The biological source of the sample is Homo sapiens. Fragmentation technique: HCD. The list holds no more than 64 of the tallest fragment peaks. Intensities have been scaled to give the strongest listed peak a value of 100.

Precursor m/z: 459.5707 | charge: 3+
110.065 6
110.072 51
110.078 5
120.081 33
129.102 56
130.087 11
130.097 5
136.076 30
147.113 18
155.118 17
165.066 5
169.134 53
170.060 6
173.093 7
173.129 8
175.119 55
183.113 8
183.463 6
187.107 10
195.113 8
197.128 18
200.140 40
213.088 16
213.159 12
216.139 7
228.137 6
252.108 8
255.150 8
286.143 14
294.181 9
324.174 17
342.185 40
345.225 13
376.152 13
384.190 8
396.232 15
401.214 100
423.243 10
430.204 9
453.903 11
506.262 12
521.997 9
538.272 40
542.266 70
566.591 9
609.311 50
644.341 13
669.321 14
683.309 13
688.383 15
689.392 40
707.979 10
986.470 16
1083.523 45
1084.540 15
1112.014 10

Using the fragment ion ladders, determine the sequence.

The precursor m/z of 459.5707 at charge 3+ translates to a neutral mass of 1375.690 Da.

Reading from the C-terminal end, the y series starts at water plus a proton (19.018):
y1 175.119: +156.101 = R
y3 401.214: +226.095 = a gap consistent with E + P
y4 538.272: +137.058 = H
y5 609.311: +71.039 = A
y? 986.470: +377.159 = a gap, not read here
y? 1083.523: +97.053 = P
Beyond the last y ion, up to the whole peptide (MH+): 293.17 = a gap consistent with H + R

b series, N-terminal end first, starting from the mass of a proton (1.007):
b2 195.113: +194.106 = maybe P + P
b3 294.181: +99.068 = V
b5 506.262: +212.081 = a gap consistent with D + P
b6 669.321: +163.059 = Y

From b 506.262, y 986.470 and the neutral mass: 115.03 = D
From b 669.321, y 609.311 and the neutral mass: 99.07 = V

So far the sequence reads [194.106]VPDYVAH[226.095]R, with masses in place of the unread parts.

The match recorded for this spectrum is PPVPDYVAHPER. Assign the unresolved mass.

PP weighs 194.106, for the gap of 194.106.
PE weighs 226.095, for the gap of 226.095.
The whole peptide comes to 1375.688 Da, against 1375.690 measured.

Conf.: 99%
Explained peaks:
m/z 175.119: y1
m/z 401.214: y3
m/z 538.272: y4
m/z 609.311: y5
m/z 986.470: y8
m/z 1083.523: y9
m/z 542.266: y9++
m/z 195.113: b2
m/z 294.181: b3
m/z 506.262: b5
m/z 669.321: b6
m/z 384.190: y3-NH3
m/z 169.134: int. PV-CO
m/z 197.128: int. PV
m/z 213.088: int. PD
m/z 376.152: int. PDY
m/z 110.072: Imm-H
m/z 136.076: Imm-Y